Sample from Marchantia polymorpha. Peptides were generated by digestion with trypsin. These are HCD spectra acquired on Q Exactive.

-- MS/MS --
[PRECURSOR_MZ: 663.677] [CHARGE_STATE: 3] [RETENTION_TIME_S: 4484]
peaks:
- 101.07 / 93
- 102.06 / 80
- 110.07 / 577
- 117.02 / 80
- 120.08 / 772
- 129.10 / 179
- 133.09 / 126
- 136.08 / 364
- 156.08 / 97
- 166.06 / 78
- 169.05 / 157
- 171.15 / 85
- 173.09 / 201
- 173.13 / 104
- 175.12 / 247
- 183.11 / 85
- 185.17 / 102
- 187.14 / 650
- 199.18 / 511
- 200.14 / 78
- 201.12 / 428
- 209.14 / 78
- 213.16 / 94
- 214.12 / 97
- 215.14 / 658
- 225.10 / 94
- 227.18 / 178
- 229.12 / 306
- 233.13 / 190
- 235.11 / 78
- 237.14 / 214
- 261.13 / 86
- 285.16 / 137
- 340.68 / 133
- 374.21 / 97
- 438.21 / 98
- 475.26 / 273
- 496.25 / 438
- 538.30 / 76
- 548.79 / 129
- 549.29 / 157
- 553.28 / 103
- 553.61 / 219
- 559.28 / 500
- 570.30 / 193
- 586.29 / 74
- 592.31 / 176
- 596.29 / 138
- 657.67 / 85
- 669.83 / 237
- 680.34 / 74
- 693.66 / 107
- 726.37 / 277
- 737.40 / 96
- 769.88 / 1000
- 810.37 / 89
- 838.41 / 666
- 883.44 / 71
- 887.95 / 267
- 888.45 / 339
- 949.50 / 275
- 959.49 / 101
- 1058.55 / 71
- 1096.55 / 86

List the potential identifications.
TLVHSIFAEVPDRYGER [0.99]

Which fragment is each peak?
imm E at 102.06, imm H at 110.07, imm F at 120.08, imm Y at 136.08, internal SI-CO at 173.13, y1 at 175.12, internal SI-H2O at 183.11, internal LV-CO at 185.17, a2 at 187.14, internal SI at 201.12, internal VH-CO at 209.14, internal LV at 213.16, b2 at 215.14, internal HS at 225.10, internal EV at 229.12, internal VH at 237.14, y5(2+) at 340.68, y7-NH3(2+) at 438.21, y8(2+) at 496.25, b5 at 538.30, y14(3+) at 559.28, y15(3+) at 592.31, y10(2+) at 596.29, parent-H2O(3+) at 657.67, y11(2+) at 669.83, y5 at 680.34, y12(2+) at 726.37, y13(2+) at 769.88, y14(2+) at 838.41, y15(2+) at 887.95, y15(2+) iso1 at 888.45